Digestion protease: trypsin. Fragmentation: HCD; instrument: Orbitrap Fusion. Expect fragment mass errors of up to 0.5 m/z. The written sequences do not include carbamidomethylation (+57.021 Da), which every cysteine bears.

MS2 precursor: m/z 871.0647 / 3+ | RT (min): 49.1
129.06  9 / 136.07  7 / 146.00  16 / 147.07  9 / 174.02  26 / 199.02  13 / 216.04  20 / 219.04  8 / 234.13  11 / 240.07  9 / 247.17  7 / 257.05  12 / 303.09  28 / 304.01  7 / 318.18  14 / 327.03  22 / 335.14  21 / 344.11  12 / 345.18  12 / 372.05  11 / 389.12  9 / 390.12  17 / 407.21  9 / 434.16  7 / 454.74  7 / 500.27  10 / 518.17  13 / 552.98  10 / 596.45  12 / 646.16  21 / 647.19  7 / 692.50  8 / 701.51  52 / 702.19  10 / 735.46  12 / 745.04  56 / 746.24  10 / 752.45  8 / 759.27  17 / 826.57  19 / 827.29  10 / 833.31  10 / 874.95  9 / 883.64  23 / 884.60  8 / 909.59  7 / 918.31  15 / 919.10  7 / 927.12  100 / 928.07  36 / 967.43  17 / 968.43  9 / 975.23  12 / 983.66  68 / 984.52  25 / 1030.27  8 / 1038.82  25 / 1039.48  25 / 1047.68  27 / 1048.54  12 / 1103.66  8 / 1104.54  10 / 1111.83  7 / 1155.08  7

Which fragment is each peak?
{"y18 2+": 927.12, "y19 2+": 983.66, "y15 2+": 745.04, "y14 2+": 701.51, "b2": 303.09, "y20 2+": 1047.68, "b1": 174.02, "y17 2+": 883.64, "b5": 646.16, "y3": 335.14, "y16 2+": 826.57, "y10": 967.43, "b6": 759.27, "b3": 390.12, "a1": 146.00, "y3-NH3": 318.18, "b4": 518.17, "y12 2+": 596.45, "y2": 234.13, "b3-H2O": 372.05, "y11": 1104.54, "y10 iso1": 968.43, "y1": 147.07, "y1-H2O": 129.06, "y7": 752.45, "y14-H2O 2+": 692.50, "imm(Y)": 136.07, "b5 iso1": 647.19, "y22 2+": 1155.08, "y21 2+": 1111.83, "y4": 434.16}

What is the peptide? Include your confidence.
(+42.01)-MESQQLSNYSPISHGSACASVTSK 0.99

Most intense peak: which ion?
The identity of the m/z 927.12 peak is y18 2+: the last 18 residues (SNYSPISHGSACASVTSK), charge 2+.

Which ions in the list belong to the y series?
y1, y2, y3, y4, y7, y10, y11, y12, y14, y15, y16, y17, y18, y19, y20, y21 and y22.

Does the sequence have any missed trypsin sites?
Zero missed sites.